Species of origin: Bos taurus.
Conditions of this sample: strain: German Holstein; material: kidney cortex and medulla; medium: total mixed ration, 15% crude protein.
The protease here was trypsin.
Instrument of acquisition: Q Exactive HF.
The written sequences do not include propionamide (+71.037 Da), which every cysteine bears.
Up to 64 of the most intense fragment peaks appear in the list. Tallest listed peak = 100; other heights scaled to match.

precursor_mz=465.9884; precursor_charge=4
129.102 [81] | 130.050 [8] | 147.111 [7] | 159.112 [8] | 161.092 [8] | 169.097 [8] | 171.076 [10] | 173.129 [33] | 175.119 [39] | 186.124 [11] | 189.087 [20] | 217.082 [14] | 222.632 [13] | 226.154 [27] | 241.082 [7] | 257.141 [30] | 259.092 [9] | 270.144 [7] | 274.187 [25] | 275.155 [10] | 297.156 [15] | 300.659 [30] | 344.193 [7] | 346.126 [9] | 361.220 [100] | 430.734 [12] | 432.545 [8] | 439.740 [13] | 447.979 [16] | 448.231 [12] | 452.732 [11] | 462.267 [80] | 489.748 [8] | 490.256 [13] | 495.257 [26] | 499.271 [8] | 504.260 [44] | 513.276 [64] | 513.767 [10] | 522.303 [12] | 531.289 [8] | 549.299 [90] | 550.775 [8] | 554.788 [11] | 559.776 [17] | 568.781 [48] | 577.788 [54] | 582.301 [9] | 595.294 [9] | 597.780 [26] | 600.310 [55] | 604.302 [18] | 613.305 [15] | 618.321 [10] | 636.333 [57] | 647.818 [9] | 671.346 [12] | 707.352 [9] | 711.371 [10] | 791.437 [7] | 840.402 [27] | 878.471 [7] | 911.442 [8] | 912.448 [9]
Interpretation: EGKPKPATSEEASSTSVR
ID confidence: fairly confident, 90%
Modified residues: none; Chemical formula: C76H129N23O31; Theoretical neutral mass: 1859.9225 Da; Error: +1.1 ppm; Matched intensity: 58%; Bonds covered: 7 of 17; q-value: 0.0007; Protein match: MICOS complex subunit MIC60 (IMMT, F1MXX0); Residues the ladder does not order: E1-E11
Matched peaks: internal TS-CO 161.092; internal PA 169.097; internal TS-H2O 171.076; y1 175.119; internal GK 186.124; internal TS 189.087; internal SE 217.082; y4-H2O++ 222.632; internal KP 226.154; internal EE-H2O 241.082; internal EE 259.092; internal PAT 270.144; y2 274.187; y5++ 275.155; b3-H2O 297.156; y3-NH3 344.193; internal SEE 346.126; y3 361.220; b9-H2O++ 439.740; y4 462.267; b10-H2O++ 504.260; b5-H2O 522.303; y5-H2O 531.289; y5 549.299; b11-H2O++ 568.781; b11++ 577.788; b12-H2O++ 604.302; b12++ 613.305; y6-H2O 618.321; y6 636.333; b13-H2O++ 647.818; b8-H2O 791.437; b9-H2O 878.471